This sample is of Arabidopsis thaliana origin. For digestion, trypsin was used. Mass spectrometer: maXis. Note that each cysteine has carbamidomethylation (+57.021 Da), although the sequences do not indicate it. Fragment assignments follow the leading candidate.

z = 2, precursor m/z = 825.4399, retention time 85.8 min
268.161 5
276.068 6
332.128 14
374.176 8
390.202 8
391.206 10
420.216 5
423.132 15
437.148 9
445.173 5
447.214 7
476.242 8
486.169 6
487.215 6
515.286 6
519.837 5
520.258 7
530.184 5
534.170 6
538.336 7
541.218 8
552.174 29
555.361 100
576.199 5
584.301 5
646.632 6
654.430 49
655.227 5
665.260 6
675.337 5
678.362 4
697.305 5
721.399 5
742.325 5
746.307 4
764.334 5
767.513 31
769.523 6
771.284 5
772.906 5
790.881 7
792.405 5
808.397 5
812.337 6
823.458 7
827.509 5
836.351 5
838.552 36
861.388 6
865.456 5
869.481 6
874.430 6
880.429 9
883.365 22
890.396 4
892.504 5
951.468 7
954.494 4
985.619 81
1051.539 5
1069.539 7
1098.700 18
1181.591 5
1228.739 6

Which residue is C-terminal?
Arginine (R)

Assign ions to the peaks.
555.361 -> y5, 654.430 -> y6, 767.513 -> y7, 838.552 -> y8, 985.619 -> y9, 1098.700 -> y10, 276.068 -> b2, 423.132 -> b3, 552.174 -> b4, 665.260 -> b5, 883.365 -> b7, 538.336 -> y5-NH3, 534.170 -> b4-H2O, 390.202 -> internal FEI, 437.148 -> internal CFE

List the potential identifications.
DCFEIFALVPGLLR
Chance of being right: 99%
Other possibilities: none found

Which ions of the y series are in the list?
y5, y6, y7, y8, y9 and y10.

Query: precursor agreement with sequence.
Calc. m/z 825.4396, error +0.3 ppm.

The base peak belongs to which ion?
The peak at m/z 555.361 is the ion y5, which here means the last 5 residues (PGLLR), charge 1+.

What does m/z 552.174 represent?
The peak at m/z 552.174 comes from b4, that is, the first 4 residues (DCFE), charge 1+.